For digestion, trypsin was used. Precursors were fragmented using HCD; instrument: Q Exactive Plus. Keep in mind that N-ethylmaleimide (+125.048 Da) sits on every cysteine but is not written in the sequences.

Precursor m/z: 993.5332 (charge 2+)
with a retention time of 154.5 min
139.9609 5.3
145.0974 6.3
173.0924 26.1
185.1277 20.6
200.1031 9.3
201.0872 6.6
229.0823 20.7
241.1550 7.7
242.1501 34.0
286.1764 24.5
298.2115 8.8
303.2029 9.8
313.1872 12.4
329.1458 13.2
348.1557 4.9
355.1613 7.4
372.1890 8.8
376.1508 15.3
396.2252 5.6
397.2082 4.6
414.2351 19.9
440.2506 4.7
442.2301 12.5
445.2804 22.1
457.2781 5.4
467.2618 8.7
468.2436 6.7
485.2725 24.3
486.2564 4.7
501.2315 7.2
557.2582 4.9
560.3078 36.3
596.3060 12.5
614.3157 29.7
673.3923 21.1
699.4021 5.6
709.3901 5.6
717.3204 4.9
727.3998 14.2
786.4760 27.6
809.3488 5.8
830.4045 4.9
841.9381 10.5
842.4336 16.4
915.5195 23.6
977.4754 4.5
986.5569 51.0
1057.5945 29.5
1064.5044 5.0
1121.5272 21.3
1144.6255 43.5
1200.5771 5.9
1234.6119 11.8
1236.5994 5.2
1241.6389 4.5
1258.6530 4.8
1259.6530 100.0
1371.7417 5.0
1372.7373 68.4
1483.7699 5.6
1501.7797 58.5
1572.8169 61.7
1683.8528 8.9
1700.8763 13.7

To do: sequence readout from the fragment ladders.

Precursor m/z = 993.5332, charge = 2+, neutral mass = 1985.052 Da.

y-ion series, C-terminus onward, starting at 19.018 (water plus a proton):
y1 185.1277: +166.1099 = R(+10.01)
y2 298.2115: +113.0838 = L/I
y3 445.2804: +147.0689 = F
y4 560.3078: +115.0274 = D
y5 673.3923: +113.0845 = L/I
y6 786.4760: +113.0837 = L/I
y7 915.5195: +129.0435 = E
y8 986.5569: +71.0374 = A
y9 1057.5945: +71.0376 = A
y10 1144.6255: +87.0310 = S
y11 1259.6530: +115.0275 = D
y12 1372.7373: +113.0843 = L/I
y13 1501.7797: +129.0424 = E
y14 1572.8169: +71.0372 = A
y15 1700.8763: +128.0594 = Q
End of the y ladder to MH+: 285.18 = a stretch of undetermined residues

b ions, from the N-terminus, starting at a proton (1.007):
b2 173.0924: +172.0851 = a gap (could be A + T, in either order)
b3 286.1764: +113.0840 = L/I
b4 414.2351: +128.0587 = Q
b5 485.2725: +71.0374 = A
b6 614.3157: +129.0432 = E
b7 727.3998: +113.0841 = L/I
b8 842.4336: +115.0338 = D
b 1200.5771: +358.1435 = a stretch of undetermined residues

From these steps alone: {172.0851}LQAELDSAAELLDFLR[+10.0083]. Leu and Ile weigh the same, so both are written L.

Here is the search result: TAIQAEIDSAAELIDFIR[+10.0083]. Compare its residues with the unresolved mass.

- TA: calculated 172.085, observed 172.0851
The whole peptide comes to 1985.034 Da, against 1985.052 measured.

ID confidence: 90%
Explained peaks:
ion	m/z
y1+	185.13
y2+	298.21
y3+	445.28
y4+	560.31
y5+	673.39
y6+	786.48
y7+	915.52
y8+	986.56
y9+	1057.59
y10+	1144.63
y11+	1259.65
y12+	1372.74
y13+	1501.78
y14+	1572.82
y15+	1700.88
b2+	173.09
b3+	286.18
b4+	414.24
b5+	485.27
b6+	614.32
b7+	727.40
b8+	842.43
b12+	1200.58
y11-H2O+	1241.64
y13-H2O+	1483.77
y15-NH3+	1683.85
y15-H2O++	841.94
b4-H2O+	396.23
b4-NH3+	397.21
b5-H2O+	467.26
b5-NH3+	468.24
b6-H2O+	596.31
b7-H2O+	709.39
a2+	145.10
a5+	457.28
a7+	699.40
internal QA	200.10
internal AE	201.09
internal IQ	242.15
internal AIQ	313.19
internal QAE	329.15
internal IQAE	442.23